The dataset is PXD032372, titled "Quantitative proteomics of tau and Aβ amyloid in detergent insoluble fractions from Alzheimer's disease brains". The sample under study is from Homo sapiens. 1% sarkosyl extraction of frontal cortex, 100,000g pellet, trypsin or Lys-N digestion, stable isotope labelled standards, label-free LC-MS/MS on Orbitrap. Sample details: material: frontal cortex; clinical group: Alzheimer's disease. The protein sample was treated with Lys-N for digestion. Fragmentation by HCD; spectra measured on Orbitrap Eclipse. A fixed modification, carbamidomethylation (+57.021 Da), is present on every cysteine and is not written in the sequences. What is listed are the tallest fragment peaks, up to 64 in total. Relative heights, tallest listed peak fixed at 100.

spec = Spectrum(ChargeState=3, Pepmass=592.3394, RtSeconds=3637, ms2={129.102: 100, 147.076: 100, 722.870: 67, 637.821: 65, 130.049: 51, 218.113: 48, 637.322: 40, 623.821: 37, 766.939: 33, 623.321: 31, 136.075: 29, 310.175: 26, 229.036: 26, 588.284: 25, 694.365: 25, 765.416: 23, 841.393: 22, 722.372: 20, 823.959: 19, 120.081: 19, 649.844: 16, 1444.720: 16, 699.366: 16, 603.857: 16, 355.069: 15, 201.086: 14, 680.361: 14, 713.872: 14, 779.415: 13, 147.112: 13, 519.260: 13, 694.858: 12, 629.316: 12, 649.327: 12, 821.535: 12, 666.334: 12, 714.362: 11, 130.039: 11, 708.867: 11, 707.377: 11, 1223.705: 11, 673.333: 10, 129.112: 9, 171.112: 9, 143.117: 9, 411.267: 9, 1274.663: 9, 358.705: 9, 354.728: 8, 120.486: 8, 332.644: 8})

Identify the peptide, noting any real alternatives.
KNPRIVLLDSSLEYK
ID confidence: 99%

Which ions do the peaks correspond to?
y1-H2O (129.10), imm. R (129.11), imm. Y (136.08), y2-NH3 2+ (147.08), y1 (147.11), y2 (310.18), b6 2+ (354.73), b7 2+ (411.27), y13 2+ (766.94), b7 (821.54), y14 2+ (823.96), y7 (841.39), b11 (1223.71)

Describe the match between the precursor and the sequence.
Computed m/z 592.3402, giving -1.4 ppm error.

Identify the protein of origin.
T-complex protein 1 subunit gamma (CCT3, P49368), residues 234 to 248.